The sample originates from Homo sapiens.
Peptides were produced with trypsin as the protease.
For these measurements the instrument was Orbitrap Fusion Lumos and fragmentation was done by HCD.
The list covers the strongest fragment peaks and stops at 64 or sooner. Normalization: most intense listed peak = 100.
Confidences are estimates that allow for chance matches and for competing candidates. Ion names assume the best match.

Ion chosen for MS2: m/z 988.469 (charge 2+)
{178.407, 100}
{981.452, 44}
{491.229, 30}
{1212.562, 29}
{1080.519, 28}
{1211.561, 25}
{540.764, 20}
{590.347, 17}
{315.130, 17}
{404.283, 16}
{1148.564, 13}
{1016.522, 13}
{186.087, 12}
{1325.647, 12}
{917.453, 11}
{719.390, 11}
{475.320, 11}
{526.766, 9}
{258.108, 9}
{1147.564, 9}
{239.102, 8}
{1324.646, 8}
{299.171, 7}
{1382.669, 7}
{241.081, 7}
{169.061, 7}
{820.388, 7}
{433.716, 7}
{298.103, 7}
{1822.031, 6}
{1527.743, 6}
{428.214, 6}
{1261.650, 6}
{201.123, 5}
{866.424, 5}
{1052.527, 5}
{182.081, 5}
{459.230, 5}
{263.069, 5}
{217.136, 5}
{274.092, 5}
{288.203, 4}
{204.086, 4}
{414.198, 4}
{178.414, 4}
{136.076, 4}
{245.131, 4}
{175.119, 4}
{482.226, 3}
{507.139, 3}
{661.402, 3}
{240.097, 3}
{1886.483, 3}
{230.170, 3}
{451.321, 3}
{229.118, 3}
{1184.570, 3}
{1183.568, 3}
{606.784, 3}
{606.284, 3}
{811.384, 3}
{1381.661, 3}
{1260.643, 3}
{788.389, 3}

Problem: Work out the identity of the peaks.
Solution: 182.081 [y1], 239.102 [y2], 404.283 [b1], 475.320 [b2], 590.347 [b3], 719.390 [b4], 866.424 [b5], 981.452 [b6], 1080.519 [b7], 1211.561 [b8], 1324.646 [b9], 1381.661 [b10], 917.453 [b6-CH4SO], 1016.522 [b7-CH4SO], 1147.564 [b8-CH4SO], 1260.643 [b9-CH4SO], 1052.527 [a7], 1183.568 [a8], 299.171 [int. LGQ], 315.130 [int. GQE], 414.198 [int. GQEV], 428.214 [int. LGQE], 459.230 [int. DVML], 507.139 [int. DEM[Oxidation]D], 136.076 [imm(Y)], 1184.570 [a8 13C], 1212.562 [b8 13C], 1325.647 [b9 13C]

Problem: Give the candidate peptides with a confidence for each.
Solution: [TMTpro]-VADEM[Oxidation]DVMLGQEVGY
Certainty: 99%

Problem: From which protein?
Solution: ATP-dependent RNA helicase DHX15 (DHX15, O43143), residues 205 to 219.